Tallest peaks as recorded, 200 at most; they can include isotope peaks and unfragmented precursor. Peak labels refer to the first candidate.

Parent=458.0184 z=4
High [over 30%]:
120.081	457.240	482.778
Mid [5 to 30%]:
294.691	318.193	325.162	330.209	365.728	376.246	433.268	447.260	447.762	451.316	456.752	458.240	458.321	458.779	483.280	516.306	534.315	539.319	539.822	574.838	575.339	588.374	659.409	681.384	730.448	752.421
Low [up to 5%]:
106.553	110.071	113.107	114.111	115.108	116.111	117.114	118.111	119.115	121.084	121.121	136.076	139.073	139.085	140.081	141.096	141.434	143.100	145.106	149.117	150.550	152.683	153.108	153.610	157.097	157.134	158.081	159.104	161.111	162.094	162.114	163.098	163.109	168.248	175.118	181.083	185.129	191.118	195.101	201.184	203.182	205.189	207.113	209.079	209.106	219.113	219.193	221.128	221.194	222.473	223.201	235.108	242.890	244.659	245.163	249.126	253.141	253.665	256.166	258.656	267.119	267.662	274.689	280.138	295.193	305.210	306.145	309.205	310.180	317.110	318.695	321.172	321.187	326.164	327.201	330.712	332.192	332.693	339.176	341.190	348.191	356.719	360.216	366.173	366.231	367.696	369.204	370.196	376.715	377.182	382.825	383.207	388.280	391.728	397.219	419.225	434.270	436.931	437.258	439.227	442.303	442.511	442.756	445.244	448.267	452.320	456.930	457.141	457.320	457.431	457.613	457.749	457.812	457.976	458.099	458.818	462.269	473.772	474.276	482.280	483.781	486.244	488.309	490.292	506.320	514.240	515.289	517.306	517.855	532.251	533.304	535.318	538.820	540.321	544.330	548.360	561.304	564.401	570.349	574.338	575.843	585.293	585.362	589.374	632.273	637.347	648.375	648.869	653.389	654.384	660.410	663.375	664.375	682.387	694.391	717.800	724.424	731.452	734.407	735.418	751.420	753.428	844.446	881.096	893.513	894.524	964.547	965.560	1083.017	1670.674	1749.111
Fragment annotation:
110.07 → Imm-H
113.11 → reporter
114.11 → reporter
115.11 → reporter
116.11 → reporter
117.11 → reporter
118.11 → reporter
119.12 → reporter
121.12 → reporter
136.08 → Imm-Y
157.13 → int. AI-CO
185.13 → int. AI
191.12 → int. FA-CO
207.11 → int. AY-CO
219.11 → int. FA
235.11 → int. AY
256.17 → int. AIA
280.14 → int. AAH
294.69 → y2++
295.19 → y2++ 13C
305.21 → intact tag
306.15 → int. GTF
330.21 → y3++
330.71 → y3++ 13C
348.19 → int. IAY
365.73 → y4++
366.23 → y4++ 13C
376.25 → b1
377.18 → int. GTFA
419.23 → int. AIAY
433.27 → b2
434.27 → b2 13C
447.26 → y5++
447.76 → y5++ 13C
448.27 → y5++ 13C2
451.32 → y1
452.32 → y1 13C
482.78 → y6++
483.28 → y6++ 13C
483.78 → y6++ 13C2
506.32 → a3
516.31 → b3-H2O
517.31 → b3-H2O 13C
534.32 → b3
535.32 → b3 13C
539.32 → y7++
539.82 → y7++ 13C
540.32 → y7++ 13C2
574.84 → y8++
575.34 → y8++ 13C
575.84 → y8++ 13C2
588.37 → y2
589.37 → y2 13C
648.38 → y9++
653.39 → a4
659.41 → y3
660.41 → y3 13C
663.38 → b4-H2O
664.38 → b4-H2O 13C
681.38 → b4
682.39 → b4 13C
724.42 → a5
730.45 → y4
731.45 → y4 13C
734.41 → b5-H2O
752.42 → b5
753.43 → b5 13C
893.51 → y5
894.52 → y5 13C
964.55 → y6
Plausible peptides:
#1 [+304.2054]-AGTFAIAYAAHK[+304.2054] [99%]
Modifications: an iTRAQ 8-plex tag on the N-terminus and an iTRAQ 8-plex tag on K12 | Molecular formula: C71[13C]14H133N21[15N]2O21 | Theoretical neutral mass: 1828.0457 Da | Precursor error: -0.6 ppm | Explained intensity: 52% | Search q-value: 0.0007 | Protein match: DUF1279 domain-containing protein (PTTT1_LOCUS18639, A0A8J9S3U3) | Protein's organism: Phaeodactylum tricornutum | Measured neutral mass: 1828.044 Da | Order not shown by the fragments: none

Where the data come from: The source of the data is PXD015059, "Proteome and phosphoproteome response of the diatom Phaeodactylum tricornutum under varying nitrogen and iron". The origin of the sample is Phaeodactylum tricornutum. Sample details: material: cells. Enzyme: trypsin. MS instrument: LTQ Orbitrap Velos.